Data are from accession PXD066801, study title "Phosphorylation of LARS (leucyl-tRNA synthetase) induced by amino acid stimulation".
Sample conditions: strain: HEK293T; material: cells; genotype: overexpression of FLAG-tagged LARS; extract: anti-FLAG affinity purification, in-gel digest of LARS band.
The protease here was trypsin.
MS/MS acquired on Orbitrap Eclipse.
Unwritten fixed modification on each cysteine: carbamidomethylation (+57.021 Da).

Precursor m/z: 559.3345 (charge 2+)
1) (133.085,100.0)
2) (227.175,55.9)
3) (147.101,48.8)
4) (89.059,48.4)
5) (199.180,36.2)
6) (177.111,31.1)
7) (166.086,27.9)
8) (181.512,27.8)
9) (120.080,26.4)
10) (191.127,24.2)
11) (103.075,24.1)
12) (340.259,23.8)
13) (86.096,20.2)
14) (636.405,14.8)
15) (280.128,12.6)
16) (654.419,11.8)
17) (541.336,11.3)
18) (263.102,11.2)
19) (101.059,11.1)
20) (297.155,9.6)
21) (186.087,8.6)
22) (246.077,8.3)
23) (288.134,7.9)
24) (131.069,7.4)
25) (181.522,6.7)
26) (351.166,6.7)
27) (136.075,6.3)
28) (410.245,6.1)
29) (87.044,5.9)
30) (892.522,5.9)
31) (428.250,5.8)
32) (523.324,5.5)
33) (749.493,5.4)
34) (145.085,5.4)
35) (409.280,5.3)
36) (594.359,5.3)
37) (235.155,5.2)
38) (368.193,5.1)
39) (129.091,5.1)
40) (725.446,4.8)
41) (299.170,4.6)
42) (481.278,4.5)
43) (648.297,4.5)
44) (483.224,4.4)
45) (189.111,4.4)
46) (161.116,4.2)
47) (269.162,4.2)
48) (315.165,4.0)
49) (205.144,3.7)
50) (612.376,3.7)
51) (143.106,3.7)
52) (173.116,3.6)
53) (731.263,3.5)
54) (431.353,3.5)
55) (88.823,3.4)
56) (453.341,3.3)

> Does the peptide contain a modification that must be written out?
Nope.

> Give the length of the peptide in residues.
Residue count: 11.

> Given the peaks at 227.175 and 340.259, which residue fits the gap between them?
Gap of 113.084 observed, consistent with residue mass 113.084 for leucine or isoleucine (L/I).

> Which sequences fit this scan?
ILIIGGSIANF
Reliability: 0.99

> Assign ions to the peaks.
b2 = 227.175, a2 = 199.180, y1 = 166.086, immonium F = 120.080, b3 = 340.259, immonium L/I = 86.096, b7-H2O = 636.405, y2 = 280.128, b7 = 654.419, y2-NH3 = 263.102, y3 = 351.166, b8-H2O = 749.493, int. IAN = 299.170, y7-NH3 = 648.297, int. IGGS = 315.165, b4 = 453.341

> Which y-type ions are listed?
y1, y2 and y3.